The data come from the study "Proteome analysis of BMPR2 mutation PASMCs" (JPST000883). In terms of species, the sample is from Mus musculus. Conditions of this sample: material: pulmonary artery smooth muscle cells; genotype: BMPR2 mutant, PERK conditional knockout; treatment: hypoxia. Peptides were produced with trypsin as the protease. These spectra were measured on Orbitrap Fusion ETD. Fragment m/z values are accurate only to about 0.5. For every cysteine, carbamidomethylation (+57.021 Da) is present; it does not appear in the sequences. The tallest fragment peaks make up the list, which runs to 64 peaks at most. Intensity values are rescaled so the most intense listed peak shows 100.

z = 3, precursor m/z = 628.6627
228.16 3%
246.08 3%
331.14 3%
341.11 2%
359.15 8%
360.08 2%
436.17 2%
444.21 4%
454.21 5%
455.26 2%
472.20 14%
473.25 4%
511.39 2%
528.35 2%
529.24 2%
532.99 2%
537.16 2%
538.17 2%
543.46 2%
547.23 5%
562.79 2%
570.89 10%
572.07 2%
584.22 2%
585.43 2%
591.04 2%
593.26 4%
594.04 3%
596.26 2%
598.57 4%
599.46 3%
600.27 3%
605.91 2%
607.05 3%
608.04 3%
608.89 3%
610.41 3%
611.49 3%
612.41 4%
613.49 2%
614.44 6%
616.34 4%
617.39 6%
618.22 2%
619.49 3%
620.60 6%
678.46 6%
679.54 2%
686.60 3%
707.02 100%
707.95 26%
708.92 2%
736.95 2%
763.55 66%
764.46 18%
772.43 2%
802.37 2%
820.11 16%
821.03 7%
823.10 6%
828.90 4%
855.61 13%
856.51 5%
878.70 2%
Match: SSAILGQYQAYSGQVRR - 99%
Elemental formula: C81H130N26O26 | Monoisotopic mass: 1882.9650 Da | Matched intensity: 59% | Bonds covered: 6 of 16 | From protein: GDH/6PGL endoplasmic bifunctional protein (H6pd, Q8CFX1) | Residues: 303-319 | Protein's organism: Mus musculus
Fragment assignments: b3 = 246.08, b4 = 359.15, b4 13C = 360.08, b5-H2O = 454.21, b5-H2O 13C = 455.26, b5 = 472.20, b5 13C = 473.25, b6 = 529.24, y15³⁺ = 570.89, y10²⁺ = 614.44, y11²⁺ = 678.46, y12²⁺ = 707.02, y13²⁺ = 763.55, y14²⁺ = 820.11, y15²⁺ or b16²⁺ = 855.61